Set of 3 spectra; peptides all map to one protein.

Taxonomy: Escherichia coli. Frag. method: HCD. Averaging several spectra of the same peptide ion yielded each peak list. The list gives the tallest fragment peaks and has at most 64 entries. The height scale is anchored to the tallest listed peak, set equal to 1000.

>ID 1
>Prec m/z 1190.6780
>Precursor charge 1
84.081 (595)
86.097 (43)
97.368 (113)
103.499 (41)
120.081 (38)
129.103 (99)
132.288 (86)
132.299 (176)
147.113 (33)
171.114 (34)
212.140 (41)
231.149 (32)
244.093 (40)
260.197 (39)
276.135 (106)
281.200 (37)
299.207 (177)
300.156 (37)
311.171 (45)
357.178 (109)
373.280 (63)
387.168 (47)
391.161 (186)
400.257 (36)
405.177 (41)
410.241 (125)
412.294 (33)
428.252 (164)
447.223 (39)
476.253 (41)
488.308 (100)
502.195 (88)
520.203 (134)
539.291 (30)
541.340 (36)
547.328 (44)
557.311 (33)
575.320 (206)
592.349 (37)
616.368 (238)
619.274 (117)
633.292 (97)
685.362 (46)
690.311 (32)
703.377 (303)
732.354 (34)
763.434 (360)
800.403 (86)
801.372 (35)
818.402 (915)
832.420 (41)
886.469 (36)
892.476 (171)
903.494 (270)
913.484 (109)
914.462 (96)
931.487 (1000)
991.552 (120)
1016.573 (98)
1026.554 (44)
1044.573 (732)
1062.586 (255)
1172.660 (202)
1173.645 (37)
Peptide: KAVEFQDILK
ID confidence: 99%
Annotation: y1 at 147.11; y2 at 260.20; y3 at 373.28; y4 at 488.31; y5 at 616.37; y6 at 763.43; y7 at 892.48; y8 at 991.55; y9 at 1062.59; b3 at 299.21; b4 at 428.25; b5 at 575.32; b6 at 703.38; b7 at 818.40; b8 at 931.49; b9 at 1044.57; y1-H2O at 129.10; b5-H2O at 557.31; b6-H2O at 685.36; b7-H2O at 800.40; b7-NH3 at 801.37; b8-H2O at 913.48; b8-NH3 at 914.46; b9-H2O at 1026.55; a4 at 400.26; a5 at 547.33; a8 at 903.49; a9 at 1016.57; p-H2O at 1172.66; p-NH3 at 1173.65; AV internal at 171.11; QD internal at 244.09; FQ internal at 276.14; AVE internal at 300.16; QDI internal at 357.18; EFQ-H2O internal at 387.17; FQD internal at 391.16; EFQ internal at 405.18; AVEF internal at 447.22; EFQD internal at 520.20; immonium K-NH3 at 84.08; immonium L/I at 86.10; immonium F at 120.08

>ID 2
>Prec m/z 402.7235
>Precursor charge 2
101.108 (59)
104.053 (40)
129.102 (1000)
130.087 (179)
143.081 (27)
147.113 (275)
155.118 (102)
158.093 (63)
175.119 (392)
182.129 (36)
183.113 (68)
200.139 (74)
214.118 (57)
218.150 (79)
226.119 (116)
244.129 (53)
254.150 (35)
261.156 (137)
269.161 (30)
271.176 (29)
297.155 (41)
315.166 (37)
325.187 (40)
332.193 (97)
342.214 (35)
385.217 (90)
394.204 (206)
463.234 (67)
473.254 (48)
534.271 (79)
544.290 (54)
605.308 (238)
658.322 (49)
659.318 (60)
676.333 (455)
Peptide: KAAAMANK
ID confidence: 99%
Annotation: y1 at 147.11; y2 at 261.16; y3 at 332.19; y4 at 463.23; y5 at 534.27; y6 at 605.31; b2 at 200.14; b3 at 271.18; b4 at 342.21; b5 at 473.25; b6 at 544.29; y1-H2O at 129.10; y1-NH3 at 130.09; y2-NH3 at 244.13; y3-NH3 at 315.17; y7-NH3 at 659.32; b2-H2O at 182.13; b2-NH3 at 183.11; b3-NH3 at 254.15; b4-NH3 at 325.19; a1 at 101.11; AA internal at 143.08; AAA internal at 214.12; immonium M at 104.05

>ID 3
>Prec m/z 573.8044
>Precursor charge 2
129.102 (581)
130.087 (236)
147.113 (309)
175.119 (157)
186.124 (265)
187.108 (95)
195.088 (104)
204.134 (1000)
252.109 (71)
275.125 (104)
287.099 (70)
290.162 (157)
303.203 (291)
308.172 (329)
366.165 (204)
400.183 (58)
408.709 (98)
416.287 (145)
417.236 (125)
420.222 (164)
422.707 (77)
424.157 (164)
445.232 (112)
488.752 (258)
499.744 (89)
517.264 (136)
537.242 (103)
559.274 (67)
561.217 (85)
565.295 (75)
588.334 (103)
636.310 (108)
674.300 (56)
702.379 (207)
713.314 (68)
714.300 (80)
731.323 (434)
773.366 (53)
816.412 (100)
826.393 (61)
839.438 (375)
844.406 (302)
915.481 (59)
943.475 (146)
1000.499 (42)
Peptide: IGHHNGDIVGK
ID confidence: 99%
Annotation: y1 at 147.11; y2 at 204.13; y3 at 303.20; y4 at 416.29; y6 at 588.33; y7 at 702.38; y8 at 839.44; y8^2 at 420.22; y9^2 at 488.75; y10^2 at 517.26; b3 at 308.17; b4 at 445.23; b5 at 559.27; b7 at 731.32; b7^2 at 366.17; b8 at 844.41; b8^2 at 422.71; b9 at 943.48; b10 at 1000.50; y1-H2O at 129.10; y1-NH3 at 130.09; y2-H2O at 186.12; y2-NH3 at 187.11; b3-H2O at 290.16; b7-H2O at 713.31; b7-NH3 at 714.30; b8-H2O at 826.39; a4 at 417.24; a8 at 816.41; a9 at 915.48; p-NH3^2 at 565.30; GH internal at 195.09; HN internal at 252.11; HH internal at 275.13; NGD internal at 287.10; NGDI internal at 400.18; HNGD internal at 424.16

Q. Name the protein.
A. Aspartate ammonia-lyase (aspA, P0AC38).

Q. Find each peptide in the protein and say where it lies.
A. KAAAMANK (56-63), KAVEFQDILK (177-186), IGHHNGDIVGK (419-429).

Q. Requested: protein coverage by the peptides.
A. Coverage 6% (29/478 residues).